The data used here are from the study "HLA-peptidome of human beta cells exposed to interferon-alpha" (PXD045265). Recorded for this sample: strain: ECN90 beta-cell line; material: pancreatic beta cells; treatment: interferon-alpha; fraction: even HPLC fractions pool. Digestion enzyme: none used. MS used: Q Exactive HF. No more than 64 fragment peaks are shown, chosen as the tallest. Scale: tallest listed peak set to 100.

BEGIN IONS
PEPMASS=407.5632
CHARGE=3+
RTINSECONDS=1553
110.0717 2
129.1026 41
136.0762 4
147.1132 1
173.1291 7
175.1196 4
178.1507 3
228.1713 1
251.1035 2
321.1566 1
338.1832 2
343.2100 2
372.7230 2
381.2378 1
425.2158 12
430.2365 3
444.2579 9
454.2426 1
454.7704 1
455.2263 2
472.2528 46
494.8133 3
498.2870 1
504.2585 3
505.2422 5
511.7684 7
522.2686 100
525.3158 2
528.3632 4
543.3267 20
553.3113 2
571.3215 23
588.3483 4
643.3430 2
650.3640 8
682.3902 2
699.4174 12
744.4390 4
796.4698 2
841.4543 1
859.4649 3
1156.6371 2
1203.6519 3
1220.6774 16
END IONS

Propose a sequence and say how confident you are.
1. RVSEVKPSYR	confident

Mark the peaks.
136.0762 Imm-Y
175.1196 y1
228.1713 internal VK
251.1035 internal SY
321.1566 y2-NH3
338.1832 y2
343.2100 b3
425.2158 y3
444.2579 a4
454.2426 b4-H2O
455.2263 b4-NH3
472.2528 b4
504.2585 y4-H2O
505.2422 y4-NH3
522.2686 y4
543.3267 a5
553.3113 b5-H2O
571.3215 b5
650.3640 y5
682.3902 b6-NH3
699.4174 b6
796.4698 b7
1220.6774 precursor

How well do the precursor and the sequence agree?
The calculated m/z equals 407.5630; accordingly, the error equals +0.4 ppm.

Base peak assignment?
Peak at m/z 522.2686, assigned y4: the last 4 residues (PSYR), charge 1+.

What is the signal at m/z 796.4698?
The annotation at m/z 796.4698 is b7, which stands for the first 7 residues (RVSEVKP), charge 1+.

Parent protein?
Transcriptional regulator protein Pur-beta (PURB, Q96QR8), residues 246 to 255.